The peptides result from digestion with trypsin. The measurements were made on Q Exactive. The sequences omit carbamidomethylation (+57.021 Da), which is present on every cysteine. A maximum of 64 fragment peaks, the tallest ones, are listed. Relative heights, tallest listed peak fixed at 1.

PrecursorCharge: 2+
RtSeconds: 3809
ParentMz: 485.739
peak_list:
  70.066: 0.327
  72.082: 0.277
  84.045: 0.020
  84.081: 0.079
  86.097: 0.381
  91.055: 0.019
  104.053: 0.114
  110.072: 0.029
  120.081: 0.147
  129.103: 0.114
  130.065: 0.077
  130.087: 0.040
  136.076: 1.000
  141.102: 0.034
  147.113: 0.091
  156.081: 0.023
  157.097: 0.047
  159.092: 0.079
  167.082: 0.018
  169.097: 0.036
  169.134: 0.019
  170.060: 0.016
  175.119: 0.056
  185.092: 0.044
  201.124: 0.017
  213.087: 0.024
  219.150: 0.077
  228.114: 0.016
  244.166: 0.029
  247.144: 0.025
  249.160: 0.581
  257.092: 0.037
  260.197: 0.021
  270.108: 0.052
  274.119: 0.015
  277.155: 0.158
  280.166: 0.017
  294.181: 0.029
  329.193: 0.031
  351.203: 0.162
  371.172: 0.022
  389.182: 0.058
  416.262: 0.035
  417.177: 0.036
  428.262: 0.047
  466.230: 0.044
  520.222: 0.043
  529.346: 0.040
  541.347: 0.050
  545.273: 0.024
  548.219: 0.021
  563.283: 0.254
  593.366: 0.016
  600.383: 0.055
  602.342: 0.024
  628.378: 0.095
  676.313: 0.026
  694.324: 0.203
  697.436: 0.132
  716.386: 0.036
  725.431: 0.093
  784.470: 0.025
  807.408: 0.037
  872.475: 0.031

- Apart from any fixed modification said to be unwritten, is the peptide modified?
  No modifications to list.

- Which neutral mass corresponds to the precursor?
  Multiplying (m/z − 1.00728) by 2 gives a neutral mass of 969.463 Da.

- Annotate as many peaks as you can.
  147.11 → y1
294.18 → y2
351.20 → y3
466.23 → y4
563.28 → y5
694.32 → y6
807.41 → y7
277.16 → b2
129.10 → y1-H2O
130.09 → y1-NH3
545.27 → y5-H2O
676.31 → y6-H2O
249.16 → a2
185.09 → internal PD-CO
213.09 → internal PD
270.11 → internal PDG
417.18 → internal PDGF
70.07 → immonium P
84.08 → immonium K-NH3
86.10 → immonium L/I
104.05 → immonium M
120.08 → immonium F
136.08 → immonium Y

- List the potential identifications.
  YLMPDGFK (0.99)

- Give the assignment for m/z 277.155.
  m/z 277.155 is identified as b2, representing the first 2 residues (YL), charge 1+.

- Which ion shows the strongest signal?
  It is immonium Y at m/z 136.076: the immonium ion of tyrosine.